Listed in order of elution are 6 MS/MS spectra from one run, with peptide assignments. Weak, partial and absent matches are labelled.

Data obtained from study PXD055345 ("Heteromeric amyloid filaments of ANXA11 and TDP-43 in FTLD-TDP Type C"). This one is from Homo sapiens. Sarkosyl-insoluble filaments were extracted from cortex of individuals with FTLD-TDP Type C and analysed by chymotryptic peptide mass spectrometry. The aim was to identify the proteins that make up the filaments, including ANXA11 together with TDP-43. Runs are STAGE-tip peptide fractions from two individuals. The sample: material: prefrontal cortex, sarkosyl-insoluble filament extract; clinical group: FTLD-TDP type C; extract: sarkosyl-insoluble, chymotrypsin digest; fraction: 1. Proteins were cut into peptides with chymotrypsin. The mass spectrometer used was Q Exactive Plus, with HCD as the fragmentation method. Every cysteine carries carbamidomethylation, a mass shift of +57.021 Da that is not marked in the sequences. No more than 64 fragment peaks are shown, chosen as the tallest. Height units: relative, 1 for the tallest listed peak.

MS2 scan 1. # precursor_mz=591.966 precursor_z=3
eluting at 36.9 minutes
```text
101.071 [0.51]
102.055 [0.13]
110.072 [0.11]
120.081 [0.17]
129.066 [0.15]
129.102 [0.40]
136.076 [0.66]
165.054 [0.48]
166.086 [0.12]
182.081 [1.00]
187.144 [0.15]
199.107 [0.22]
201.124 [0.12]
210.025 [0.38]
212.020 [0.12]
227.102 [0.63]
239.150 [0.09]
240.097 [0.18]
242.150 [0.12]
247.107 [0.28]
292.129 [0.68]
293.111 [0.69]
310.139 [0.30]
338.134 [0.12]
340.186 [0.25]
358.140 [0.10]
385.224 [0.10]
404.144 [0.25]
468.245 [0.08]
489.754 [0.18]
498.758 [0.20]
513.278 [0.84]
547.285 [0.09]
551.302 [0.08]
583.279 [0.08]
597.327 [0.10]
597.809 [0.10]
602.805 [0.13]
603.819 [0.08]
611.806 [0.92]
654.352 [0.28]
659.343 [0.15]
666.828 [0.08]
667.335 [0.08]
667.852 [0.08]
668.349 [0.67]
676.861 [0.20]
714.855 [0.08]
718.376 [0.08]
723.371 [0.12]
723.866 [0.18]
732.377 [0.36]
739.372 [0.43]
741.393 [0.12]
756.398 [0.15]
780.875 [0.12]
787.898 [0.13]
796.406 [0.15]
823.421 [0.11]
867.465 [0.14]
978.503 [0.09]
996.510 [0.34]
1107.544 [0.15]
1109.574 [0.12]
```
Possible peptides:
1. VREQPEKEPELQQY as its M+1 isotope | 99%
Peak identities: 101.071 immonium Q | 102.055 immonium E | 120.081 b2-NH3^2+ | 136.076 immonium Y | 182.081 y1 | 199.107 internal PE-CO | 227.102 internal PE | 239.150 b2-NH3 | 242.150 internal LQ | 292.129 y2-H2O | 293.111 y2-NH3 | 310.139 y2 | 340.186 internal PEL | 468.245 internal PELQ | 489.754 b8-H2O^2+ | 498.758 b8^2+ | 513.278 b4 | 547.285 b9^2+ | 602.805 b10-H2O^2+ | 611.806 b10^2+ | 659.343 b11-H2O^2+ | 668.349 b11^2+ | 723.371 b12-H2O^2+ | 723.866 b12-NH3^2+ | 732.377 b12^2+ | 739.372 b6 | 787.898 b13-NH3^2+ | 796.406 b13^2+ | 867.465 b7 | 978.503 b8-H2O | 996.510 b8

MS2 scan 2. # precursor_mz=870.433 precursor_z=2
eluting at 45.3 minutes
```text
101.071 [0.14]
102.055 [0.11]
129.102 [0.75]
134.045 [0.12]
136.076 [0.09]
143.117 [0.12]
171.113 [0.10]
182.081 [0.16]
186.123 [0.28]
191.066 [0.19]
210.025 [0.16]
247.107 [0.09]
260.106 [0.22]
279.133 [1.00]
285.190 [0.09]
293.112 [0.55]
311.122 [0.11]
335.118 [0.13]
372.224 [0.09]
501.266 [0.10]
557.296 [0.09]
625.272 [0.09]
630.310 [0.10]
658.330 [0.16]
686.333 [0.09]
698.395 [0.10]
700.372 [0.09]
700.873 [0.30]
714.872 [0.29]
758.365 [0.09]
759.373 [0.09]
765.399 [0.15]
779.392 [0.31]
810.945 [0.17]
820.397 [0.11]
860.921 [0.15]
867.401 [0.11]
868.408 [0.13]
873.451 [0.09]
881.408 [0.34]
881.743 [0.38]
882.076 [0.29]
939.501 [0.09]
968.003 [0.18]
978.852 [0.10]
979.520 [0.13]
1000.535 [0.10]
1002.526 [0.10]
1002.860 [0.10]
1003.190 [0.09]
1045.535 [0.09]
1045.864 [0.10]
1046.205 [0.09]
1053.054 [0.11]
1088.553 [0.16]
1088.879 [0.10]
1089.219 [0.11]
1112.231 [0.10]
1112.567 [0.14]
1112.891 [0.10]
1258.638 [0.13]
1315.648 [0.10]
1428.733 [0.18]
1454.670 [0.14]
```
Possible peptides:
1. VGKSEEQ(+0.98)LKEEGIEY as its M+1 isotope | 80%
2. VGKSEEQLKEEGIEY as its M+2 isotope | 10%
Peak identities under the best match: 102.055 immonium E | 129.102 a2 | 136.076 immonium Y | 182.081 y1 | 285.190 b3 | 293.112 y2-H2O | 311.122 y2 | 372.224 b4 | 501.266 b5 | 630.310 b6 | 658.330 b12^2+ | 714.872 b13^2+ | 779.392 b14^2+ | 820.397 y14^2+ | 860.921 precursor-H2O^2+ | 867.401 y7 | 868.408 y7 13C | 1000.535 b9 | 1112.567 b10-NH3 | 1258.638 b11 | 1315.648 b12 | 1428.733 b13 | 1454.670 y12

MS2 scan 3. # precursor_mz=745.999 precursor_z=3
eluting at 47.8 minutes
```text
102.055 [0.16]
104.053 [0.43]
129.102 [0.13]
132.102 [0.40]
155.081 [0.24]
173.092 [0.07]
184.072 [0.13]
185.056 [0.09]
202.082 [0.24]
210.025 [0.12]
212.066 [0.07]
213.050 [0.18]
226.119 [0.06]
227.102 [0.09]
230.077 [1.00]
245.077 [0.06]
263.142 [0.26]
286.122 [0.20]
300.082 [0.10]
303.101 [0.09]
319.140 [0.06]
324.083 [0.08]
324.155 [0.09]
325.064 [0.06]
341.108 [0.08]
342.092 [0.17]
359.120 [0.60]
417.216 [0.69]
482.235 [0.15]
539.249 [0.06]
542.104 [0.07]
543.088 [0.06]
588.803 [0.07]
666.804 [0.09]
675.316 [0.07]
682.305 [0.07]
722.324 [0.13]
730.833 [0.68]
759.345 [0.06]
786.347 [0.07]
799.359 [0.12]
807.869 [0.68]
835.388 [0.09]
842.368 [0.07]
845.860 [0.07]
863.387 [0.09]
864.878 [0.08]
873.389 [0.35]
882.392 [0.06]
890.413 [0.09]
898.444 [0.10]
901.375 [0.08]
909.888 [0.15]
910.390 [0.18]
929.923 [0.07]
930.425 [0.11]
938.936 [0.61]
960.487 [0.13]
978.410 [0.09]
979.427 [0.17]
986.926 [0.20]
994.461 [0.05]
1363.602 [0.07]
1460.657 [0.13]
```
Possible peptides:
1. NDEPPEGSMKDHPQQQPGML as its M+1 isotope | 90%
Peak identities: 102.055 immonium E | 104.053 immonium M | 132.102 y1 | 155.081 internal PG | 202.082 a2 | 212.066 b2-H2O | 213.050 b2-NH3 | 226.119 internal PQ | 227.102 internal EP | 230.077 b2 | 245.077 internal DE | 263.142 y2 | 286.122 internal PGM | 324.155 internal EPP | 341.108 b3-H2O | 342.092 b3-NH3 | 359.120 b3 | 417.216 y4 | 482.235 internal PQQQ | 845.860 b15^2+ | 890.413 y16^2+ | 898.444 y8 | 901.375 b16-NH3^2+ | 909.888 b16^2+ | 910.390 b16^2+ 13C | 929.923 y17-H2O^2+ | 930.425 y17-NH3^2+ | 938.936 y17^2+ | 978.410 b18-NH3^2+ | 986.926 b18^2+ | 994.461 y18-H2O^2+

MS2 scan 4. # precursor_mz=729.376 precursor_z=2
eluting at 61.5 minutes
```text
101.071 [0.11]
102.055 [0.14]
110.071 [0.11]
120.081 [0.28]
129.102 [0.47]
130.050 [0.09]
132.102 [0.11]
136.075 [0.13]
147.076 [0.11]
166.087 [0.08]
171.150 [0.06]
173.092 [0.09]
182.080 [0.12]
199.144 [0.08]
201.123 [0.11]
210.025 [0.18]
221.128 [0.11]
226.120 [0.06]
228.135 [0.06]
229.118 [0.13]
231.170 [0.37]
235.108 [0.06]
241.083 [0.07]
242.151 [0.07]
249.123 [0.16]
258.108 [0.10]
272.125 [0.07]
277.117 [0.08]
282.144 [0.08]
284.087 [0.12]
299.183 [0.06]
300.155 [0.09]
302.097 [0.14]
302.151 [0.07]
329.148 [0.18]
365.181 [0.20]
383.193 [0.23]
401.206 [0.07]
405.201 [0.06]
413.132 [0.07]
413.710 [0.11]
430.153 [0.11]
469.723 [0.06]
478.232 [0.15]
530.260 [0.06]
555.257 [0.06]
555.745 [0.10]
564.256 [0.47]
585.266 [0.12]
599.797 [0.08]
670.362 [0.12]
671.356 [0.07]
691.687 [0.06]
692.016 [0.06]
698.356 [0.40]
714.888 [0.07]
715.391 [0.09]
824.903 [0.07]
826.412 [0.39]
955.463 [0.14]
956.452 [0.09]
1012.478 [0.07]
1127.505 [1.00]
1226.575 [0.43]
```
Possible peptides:
1. AARDGNIQEGDVVL as its M+1 isotope | 99%
Peak identities: 101.071 immonium Q | 102.055 immonium E | 132.102 y1 | 171.150 internal VV-CO | 199.144 internal VV | 228.135 internal NI | 231.170 y2 | 242.151 internal IQ | 258.108 internal QE | 272.125 internal GDV | 284.087 internal EGD-H2O | 299.183 b3 | 302.097 internal EGD | 405.201 b8-NH3^2+ | 413.710 b8^2+ | 430.153 internal QEGD | 469.723 b9-NH3^2+ | 478.232 b9^2+ | 555.257 b11-H2O^2+ | 555.745 b11-NH3^2+ | 564.256 b11^2+ | 585.266 b6 | 670.362 a7 | 698.356 b7 | 826.412 b8 | 955.463 b9 | 1012.478 b10 | 1127.505 b11 | 1226.575 b12

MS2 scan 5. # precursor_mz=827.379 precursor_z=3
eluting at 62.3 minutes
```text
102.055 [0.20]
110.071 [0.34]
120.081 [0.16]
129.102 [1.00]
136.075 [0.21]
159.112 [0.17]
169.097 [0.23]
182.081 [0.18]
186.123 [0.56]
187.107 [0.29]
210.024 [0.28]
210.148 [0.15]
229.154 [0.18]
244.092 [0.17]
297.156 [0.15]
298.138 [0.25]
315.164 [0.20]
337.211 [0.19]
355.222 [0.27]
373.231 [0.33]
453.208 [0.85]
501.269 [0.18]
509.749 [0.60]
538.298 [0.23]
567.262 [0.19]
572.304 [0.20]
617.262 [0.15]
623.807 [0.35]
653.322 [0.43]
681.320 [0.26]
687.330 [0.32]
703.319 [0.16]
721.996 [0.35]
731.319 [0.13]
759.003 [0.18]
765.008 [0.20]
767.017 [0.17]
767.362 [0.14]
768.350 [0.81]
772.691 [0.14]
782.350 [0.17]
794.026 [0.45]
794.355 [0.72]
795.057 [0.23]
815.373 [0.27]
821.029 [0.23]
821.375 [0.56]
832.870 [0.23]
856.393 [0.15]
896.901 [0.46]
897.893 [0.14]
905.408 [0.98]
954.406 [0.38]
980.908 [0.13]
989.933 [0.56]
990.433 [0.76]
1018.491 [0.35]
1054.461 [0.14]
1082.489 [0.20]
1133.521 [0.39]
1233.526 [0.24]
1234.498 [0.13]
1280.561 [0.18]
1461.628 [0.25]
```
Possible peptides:
1. VSEGKADGATSDDLDLHDDRLSY as its M+1 isotope | 99%
Peak identities: 102.055 immonium E | 110.071 immonium H | 136.075 immonium Y | 159.112 a2 | 169.097 b2-H2O | 182.081 y1 | 186.123 internal GK | 187.107 b2 | 244.092 internal ADG | 297.156 internal EGK-H2O | 298.138 b3-H2O | 315.164 internal EGK | 453.208 y7^2+ | 501.269 b5 | 509.749 y8^2+ | 538.298 y4 | 567.262 y9^2+ | 572.304 b6 | 617.262 b13^2+ | 623.807 y10^2+ | 653.322 y5 | 681.320 y11^2+ | 687.330 b7 | 721.996 y20^3+ | 731.319 b15^2+ | 765.008 y21^3+ | 768.350 y6 | 782.350 y13^2+ | 794.026 y22^3+ | 794.355 y22^3+ 13C | 821.375 precursor-NH3^3+ | 832.870 y14^2+ | 856.393 b17^2+ | 896.901 y16^2+ | 905.408 y7 | 954.406 y17^2+ | 989.933 y18^2+ | 990.433 y18^2+ 13C | 1018.491 y8 | 1082.489 y20^2+ | 1133.521 y9 | 1233.526 b13 | 1461.628 b15

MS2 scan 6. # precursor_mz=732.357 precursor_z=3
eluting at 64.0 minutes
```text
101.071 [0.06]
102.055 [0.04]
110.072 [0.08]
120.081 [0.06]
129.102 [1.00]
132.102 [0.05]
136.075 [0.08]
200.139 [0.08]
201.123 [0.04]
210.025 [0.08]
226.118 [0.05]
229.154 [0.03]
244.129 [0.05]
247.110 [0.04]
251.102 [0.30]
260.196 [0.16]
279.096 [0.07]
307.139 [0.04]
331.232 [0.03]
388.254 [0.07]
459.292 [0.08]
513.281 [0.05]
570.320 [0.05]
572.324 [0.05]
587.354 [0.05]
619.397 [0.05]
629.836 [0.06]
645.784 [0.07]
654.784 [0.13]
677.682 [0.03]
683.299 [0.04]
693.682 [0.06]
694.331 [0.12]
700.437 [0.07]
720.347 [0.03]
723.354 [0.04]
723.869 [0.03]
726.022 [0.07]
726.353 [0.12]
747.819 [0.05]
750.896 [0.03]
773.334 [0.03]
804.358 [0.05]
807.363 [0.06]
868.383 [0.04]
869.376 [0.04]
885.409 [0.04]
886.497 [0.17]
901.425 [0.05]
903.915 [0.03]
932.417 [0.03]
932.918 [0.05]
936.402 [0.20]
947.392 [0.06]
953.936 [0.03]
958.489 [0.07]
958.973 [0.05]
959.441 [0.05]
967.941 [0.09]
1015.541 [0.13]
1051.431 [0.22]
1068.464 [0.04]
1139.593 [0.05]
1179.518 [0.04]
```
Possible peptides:
1. DYSGRDLEDKEGEIQAGAKL as its M+1 isotope | 99%
Peak identities: 101.071 immonium Q | 102.055 immonium E | 132.102 y1 | 136.075 immonium Y | 200.139 internal AK | 244.129 internal DK | 251.102 a2 | 260.196 y2 | 279.096 b2 | 331.232 y3 | 388.254 y4 | 459.292 y5 | 570.320 y6-NH3 | 572.324 y11^2+ | 587.354 y6 | 629.836 y12^2+ | 645.784 b11-H2O^2+ | 654.784 b11^2+ | 683.299 b12^2+ | 693.682 y19^3+ | 700.437 y7 | 726.022 precursor-H2O^3+ | 726.353 precursor-NH3^3+ | 747.819 b13^2+ | 750.896 y14^2+ | 804.358 b14^2+ | 807.363 b7 | 868.383 b15^2+ | 886.497 y9 | 903.915 b16^2+ | 932.417 b17^2+ | 932.918 b17^2+ 13C | 936.402 b8 | 958.489 y18^2+ | 967.941 b18^2+ | 1015.541 y10 | 1051.431 b9 | 1179.518 b10